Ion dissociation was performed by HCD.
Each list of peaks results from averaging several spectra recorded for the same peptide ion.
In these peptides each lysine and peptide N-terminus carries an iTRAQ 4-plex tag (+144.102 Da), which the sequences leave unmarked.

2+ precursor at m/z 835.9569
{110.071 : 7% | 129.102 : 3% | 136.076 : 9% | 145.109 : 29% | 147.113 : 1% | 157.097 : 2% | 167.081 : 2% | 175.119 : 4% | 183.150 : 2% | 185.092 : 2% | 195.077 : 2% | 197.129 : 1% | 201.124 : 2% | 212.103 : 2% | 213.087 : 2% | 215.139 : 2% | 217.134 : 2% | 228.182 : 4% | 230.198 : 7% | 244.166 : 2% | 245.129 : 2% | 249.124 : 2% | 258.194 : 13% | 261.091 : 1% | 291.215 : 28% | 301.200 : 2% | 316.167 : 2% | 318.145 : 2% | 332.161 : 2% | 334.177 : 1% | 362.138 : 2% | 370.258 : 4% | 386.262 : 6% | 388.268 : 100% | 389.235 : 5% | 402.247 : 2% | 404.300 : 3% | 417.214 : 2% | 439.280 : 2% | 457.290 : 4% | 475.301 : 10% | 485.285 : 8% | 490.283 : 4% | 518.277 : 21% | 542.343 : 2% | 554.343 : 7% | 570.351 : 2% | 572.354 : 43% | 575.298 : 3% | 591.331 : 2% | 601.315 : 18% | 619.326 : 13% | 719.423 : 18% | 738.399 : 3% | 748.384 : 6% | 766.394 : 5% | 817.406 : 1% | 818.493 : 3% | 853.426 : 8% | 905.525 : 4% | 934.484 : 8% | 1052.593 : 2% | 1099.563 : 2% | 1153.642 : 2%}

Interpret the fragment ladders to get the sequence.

Precursor m/z 835.9569, charge 2+, neutral mass 1669.899 Da.

y series (read from the C-terminus; start 19.018, water plus a proton):
y1 291.215: +272.197 = K(+144.10)
y2 388.268: +97.053 = P
y3 475.301: +87.033 = S
y4 572.354: +97.053 = P
y5 719.423: +147.069 = F
y6 818.493: +99.070 = V
y7 905.525: +87.032 = S
y8 1052.593: +147.068 = F
y9 1153.642: +101.049 = T
What is left from the last y ion to MH+: 517.26 = a gap, left open

b ladder, starting at 1.007 for a proton, read from the N-terminus:
b1 258.194: +257.187 = L/I with the terminal +144.10
b2 389.235: +131.041 = M
b3 518.277: +129.042 = E
b4 619.326: +101.049 = T
b5 766.394: +147.068 = F
b6 853.426: +87.032 = S
b8 1099.563: +246.137 = possibly F + V

The peptide in the match is IMETFSVFPSPK, at 1669.899 Da by calculation. The steps do not tell L from I, so the letters chosen there are not shown by the ladders.

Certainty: 0.99
Explained peaks:
m/z 388.268: y2
m/z 572.354: y4
m/z 145.109: whole tag
m/z 291.215: y1
m/z 518.277: b3
m/z 601.315: b4-18
m/z 719.423: y5
m/z 258.194: b1
m/z 619.326: b4
m/z 475.301: y3
m/z 934.484: b7-18
m/z 853.426: b6
m/z 230.198: a1
m/z 554.343: y4-18
m/z 748.384: b5-18
m/z 766.394: b5
m/z 389.235: b2
m/z 490.283: a3
m/z 370.258: y2-18
m/z 905.525: y7
m/z 457.290: y3-18
m/z 738.399: a5
m/z 818.493: y6
m/z 185.092: internal PS
m/z 1052.593: y8
m/z 316.167: internal FSV-18
m/z 217.134: internal FP-28
m/z 157.097: internal PS-28
m/z 167.081: internal PS-18
m/z 245.129: internal FP
m/z 1153.642: y9
m/z 362.138: internal MET
m/z 591.331: a4
m/z 249.124: internal TF
m/z 332.161: internal FPS
m/z 1099.563: b8
m/z 261.091: internal ME
m/z 334.177: internal FSV